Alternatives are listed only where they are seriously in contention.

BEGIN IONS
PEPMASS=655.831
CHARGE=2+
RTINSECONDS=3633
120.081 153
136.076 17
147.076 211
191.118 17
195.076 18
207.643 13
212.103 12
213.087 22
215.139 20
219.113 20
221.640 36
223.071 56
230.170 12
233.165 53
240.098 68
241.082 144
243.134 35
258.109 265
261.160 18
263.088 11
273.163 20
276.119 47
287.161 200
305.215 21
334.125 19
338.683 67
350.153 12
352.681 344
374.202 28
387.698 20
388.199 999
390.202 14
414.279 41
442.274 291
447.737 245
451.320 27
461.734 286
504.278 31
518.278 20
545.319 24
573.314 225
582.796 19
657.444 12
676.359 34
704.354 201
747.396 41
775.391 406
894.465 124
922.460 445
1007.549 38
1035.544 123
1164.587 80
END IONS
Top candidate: (+304.21)-HMMAFIEQ - 99%
Explained intensity: 76%
Backbone bonds with an ion: 7 of 7
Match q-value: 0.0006
Cleavage: one end was not made by the enzyme
Fragment ions:
imm. F 120.081
y1 147.076
internal AF-CO 191.118
internal IE-CO 215.139
internal AF 219.113
internal FI-CO 233.165
internal IE 243.134
y2-H2O 258.109
internal FI 261.160
internal MM 263.088
y2 276.119
intact tag 305.215
internal MMA 334.125
internal MAF 350.153
b4++ 388.199
internal FIE 390.202
a1 414.279
b1 442.274
b5++ 461.734
b6++ 518.278
a2 545.319
b2 573.314
b7++ 582.796
a3 676.359
b3 704.354
a4 747.396
b4 775.391
a5 894.465
b5 922.460
a6 1007.549
b6 1035.544
b7 1164.587

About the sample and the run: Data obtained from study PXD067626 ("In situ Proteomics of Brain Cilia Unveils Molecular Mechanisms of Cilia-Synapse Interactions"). Species sampled: Mus musculus. Recorded for this sample: extract: streptavidin-enriched biotinylated proteins; fraction: fraction 6. For digestion, trypsin was used. Precursor fragmentation: HCD.